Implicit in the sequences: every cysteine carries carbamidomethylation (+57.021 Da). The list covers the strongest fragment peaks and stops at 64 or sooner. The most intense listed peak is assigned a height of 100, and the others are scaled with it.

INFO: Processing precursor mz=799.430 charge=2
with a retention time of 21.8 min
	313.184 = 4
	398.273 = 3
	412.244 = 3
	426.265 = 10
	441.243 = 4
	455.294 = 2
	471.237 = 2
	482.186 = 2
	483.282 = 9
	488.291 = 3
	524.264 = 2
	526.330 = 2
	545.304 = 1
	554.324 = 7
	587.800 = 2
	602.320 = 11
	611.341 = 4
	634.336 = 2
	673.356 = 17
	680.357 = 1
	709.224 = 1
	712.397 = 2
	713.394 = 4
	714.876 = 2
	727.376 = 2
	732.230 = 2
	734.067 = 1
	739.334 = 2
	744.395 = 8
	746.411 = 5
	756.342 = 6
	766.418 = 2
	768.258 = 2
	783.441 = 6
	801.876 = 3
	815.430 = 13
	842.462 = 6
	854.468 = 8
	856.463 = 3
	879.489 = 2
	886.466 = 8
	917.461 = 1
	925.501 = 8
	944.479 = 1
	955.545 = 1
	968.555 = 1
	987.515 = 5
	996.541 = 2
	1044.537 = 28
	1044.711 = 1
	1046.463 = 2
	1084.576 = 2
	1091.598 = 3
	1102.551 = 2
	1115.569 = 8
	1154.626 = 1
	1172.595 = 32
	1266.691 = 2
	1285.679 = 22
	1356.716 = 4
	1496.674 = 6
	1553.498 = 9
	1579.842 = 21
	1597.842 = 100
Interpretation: GIAAIGAGTAAAAGGGVNAK (99%)
Modified residues: none; Molecular formula: C67H116N22O23; Calculated mass: 1596.8584 Da; Explained intensity: 52%; Backbone bonds with an ion: 13 of 19; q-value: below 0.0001; Organism: Periconia digitata; Order taken from the database: G1-A3, G15-V17, N18-K20
Peak annotations:
	313.184 = 4 <b4>
	398.273 = 3 <a5>
	412.244 = 3 <unknown>
	426.265 = 10 <b5>
	441.243 = 4 <unknown>
	455.294 = 2 <a6>
	471.237 = 2 <unknown>
	482.186 = 2 <unknown>
	483.282 = 9 <b6>
	488.291 = 3 <unknown>
	524.264 = 2 <unknown>
	526.330 = 2 <a7>
	545.304 = 1 <y6>
	554.324 = 7 <b7>
	587.800 = 2 <unknown>
	602.320 = 11 <y7>
	611.341 = 4 <b8>
	634.336 = 2 <y16-H2O++>
	673.356 = 17 <y8>
	680.357 = 1 <unknown>
	709.224 = 1 <unknown>
	712.397 = 2 <b9>
	713.394 = 4 <unknown>
	714.876 = 2 <unknown>
	727.376 = 2 <y9-NH3>
	732.230 = 2 <unknown>
	734.067 = 1 <unknown>
	739.334 = 2 <unknown>
	744.395 = 8 <y9>
	746.411 = 5 <unknown>
	756.342 = 6 <unknown>
	766.418 = 2 <unknown>
	768.258 = 2 <unknown>
	783.441 = 6 <b10>
	801.876 = 3 <unknown>
	815.430 = 13 <y10>
	842.462 = 6 <unknown>
	854.468 = 8 <b11>
	856.463 = 3 <unknown>
	879.489 = 2 <unknown>
	886.466 = 8 <y11>
	917.461 = 1 <unknown>
	925.501 = 8 <b12>
	944.479 = 1 <unknown>
	955.545 = 1 <unknown>
	968.555 = 1 <unknown>
	987.515 = 5 <y12>
	996.541 = 2 <b13>
	1044.537 = 28 <y13>
	1044.711 = 1 <unknown>
	1046.463 = 2 <unknown>
	1084.576 = 2 <unknown>
	1091.598 = 3 <unknown>
	1102.551 = 2 <unknown>
	1115.569 = 8 <y14>
	1154.626 = 1 <unknown>
	1172.595 = 32 <y15>
	1266.691 = 2 <b17>
	1285.679 = 22 <y16>
	1356.716 = 4 <y17>
	1496.674 = 6 <unknown>
	1553.498 = 9 <unknown>
	1579.842 = 21 <unknown>
	1597.842 = 100 <unknown>

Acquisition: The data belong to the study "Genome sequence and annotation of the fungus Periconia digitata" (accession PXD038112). Material from Periconia digitata was analysed. The sample: strain: Y3 (CNCM I-4278); material: mycelium. Cleavage enzyme: trypsin. The peptides were measured on timsTOF Pro.